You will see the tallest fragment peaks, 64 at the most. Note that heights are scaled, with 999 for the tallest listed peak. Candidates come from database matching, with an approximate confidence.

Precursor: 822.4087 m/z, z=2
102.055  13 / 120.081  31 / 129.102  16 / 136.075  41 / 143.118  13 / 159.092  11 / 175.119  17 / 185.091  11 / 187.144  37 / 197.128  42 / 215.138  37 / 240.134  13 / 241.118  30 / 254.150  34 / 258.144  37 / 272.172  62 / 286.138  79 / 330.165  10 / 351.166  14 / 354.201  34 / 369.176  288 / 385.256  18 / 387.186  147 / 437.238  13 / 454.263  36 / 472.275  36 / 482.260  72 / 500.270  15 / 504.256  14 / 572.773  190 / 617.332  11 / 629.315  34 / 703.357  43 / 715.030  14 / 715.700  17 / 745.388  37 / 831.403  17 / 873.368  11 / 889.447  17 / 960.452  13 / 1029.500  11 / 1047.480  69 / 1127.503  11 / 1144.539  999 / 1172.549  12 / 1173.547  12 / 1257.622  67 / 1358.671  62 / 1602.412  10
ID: DGITLPSEQC(cam)SALPR - 99%
PTMs: carbamidomethylation on C10; Formula: C68H114N20O25S; Intensity explained: 84%; Precursor neutral mass: 1642.803 Da
Fragment matches: 102.055 -> imm(E); 175.119 -> y(1); 185.091 -> int PS; 187.144 -> int IT-CO; 197.128 -> int IT-H2O; 215.138 -> int IT; 258.144 -> a(3); 272.172 -> y(2); 286.138 -> b(3); 369.176 -> b(4)-H2O; 385.256 -> y(3); 387.186 -> b(4); 472.275 -> a(5); 482.260 -> b(5)-H2O; 500.270 -> b(5); 572.773 -> y(10)++; 629.315 -> y(11)++; 703.357 -> y(6); 831.403 -> y(7); 960.452 -> y(8); 1047.480 -> y(9); 1127.503 -> y(10)-NH3; 1144.539 -> y(10); 1257.622 -> y(11); 1358.671 -> y(12)

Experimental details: Sample from Homo sapiens. The sample: fraction: 02. The digest was prepared with trypsin. Fragmentation used: HCD.